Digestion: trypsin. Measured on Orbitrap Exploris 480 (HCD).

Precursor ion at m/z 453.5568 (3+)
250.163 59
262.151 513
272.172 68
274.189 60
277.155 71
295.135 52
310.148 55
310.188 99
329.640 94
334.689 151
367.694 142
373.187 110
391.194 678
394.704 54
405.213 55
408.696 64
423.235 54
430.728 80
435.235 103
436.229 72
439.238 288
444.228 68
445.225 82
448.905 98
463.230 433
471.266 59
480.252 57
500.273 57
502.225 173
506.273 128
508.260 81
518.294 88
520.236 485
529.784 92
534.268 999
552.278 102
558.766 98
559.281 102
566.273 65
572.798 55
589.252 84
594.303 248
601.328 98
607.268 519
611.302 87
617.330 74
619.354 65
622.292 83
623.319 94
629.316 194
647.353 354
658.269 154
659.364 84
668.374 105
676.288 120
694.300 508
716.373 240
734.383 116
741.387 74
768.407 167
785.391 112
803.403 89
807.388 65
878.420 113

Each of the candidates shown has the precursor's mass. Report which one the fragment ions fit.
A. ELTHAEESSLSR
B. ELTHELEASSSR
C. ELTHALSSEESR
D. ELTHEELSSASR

Candidate C: ELTHALSSEESR. Matches (b and y ions) = 5 for A, 3 for B, 9 for C and 3 for D.

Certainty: near certain, 99%
Ions assigned:
m/z 262.151: y2
m/z 391.194: y3
m/z 520.236: y4
m/z 607.268: y5
m/z 694.300: y6
m/z 807.388: y7
m/z 878.420: y8
m/z 558.766: y10(2+)
m/z 552.278: b5
m/z 373.187: y3-H2O
m/z 502.225: y4-H2O
m/z 589.252: y5-H2O
m/z 295.135: y5-H2O(2+)
m/z 676.288: y6-H2O
m/z 463.230: b4-H2O
m/z 534.268: b5-H2O
m/z 647.353: b6-H2O
m/z 734.383: b7-H2O
m/z 367.694: b7-H2O(2+)
m/z 310.148: internal THA
m/z 423.235: internal LTHA